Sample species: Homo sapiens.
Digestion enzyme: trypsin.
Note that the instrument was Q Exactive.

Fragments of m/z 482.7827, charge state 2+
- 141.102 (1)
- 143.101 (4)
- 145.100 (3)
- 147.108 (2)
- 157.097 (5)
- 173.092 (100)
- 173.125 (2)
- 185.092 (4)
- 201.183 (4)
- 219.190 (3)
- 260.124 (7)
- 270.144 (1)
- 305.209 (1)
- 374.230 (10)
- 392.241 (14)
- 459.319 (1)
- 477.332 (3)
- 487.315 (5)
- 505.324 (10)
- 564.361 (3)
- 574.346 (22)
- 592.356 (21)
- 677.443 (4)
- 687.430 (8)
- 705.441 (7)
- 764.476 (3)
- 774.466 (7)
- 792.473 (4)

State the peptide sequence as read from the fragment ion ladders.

The precursor ion (m/z 482.7827, charge 2+) has a neutral mass of 963.551 Da.

b series, reading in from the N-terminus, initial value a proton (1.007):
b1 392.241: +391.234 = S with the terminal +304.21
b2 505.324: +113.083 = L/I
b3 592.356: +87.032 = S
b4 705.441: +113.085 = L/I
b5 792.473: +87.032 = S
Spacing between the final b ion and MH+ minus water: 154.07 = a gap that could be G + P

Result: [iTRAQ8plex]-SLSLS{154.07}, incomplete where a mass is shown. Each L may be isoleucine.

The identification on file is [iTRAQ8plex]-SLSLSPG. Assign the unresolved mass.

154.07 Da is PG, whose residues add up to 154.074.
Whole peptide: calculated 963.554 Da, measured 963.551.

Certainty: 98%
Annotation:
* 173.09 = y2
* 574.35 = b3-H2O
* 592.36 = b3
* 392.24 = b1
* 505.32 = b2
* 687.43 = b4-H2O
* 260.12 = y3
* 705.44 = b4
* 774.47 = b5-H2O
* 487.32 = b2-H2O
* 157.10 = int. SP-CO
* 792.47 = b5
* 677.44 = a4
* 185.09 = int. SP
* 477.33 = a2
* 564.36 = a3
* 764.48 = a5
* 305.21 = tag ion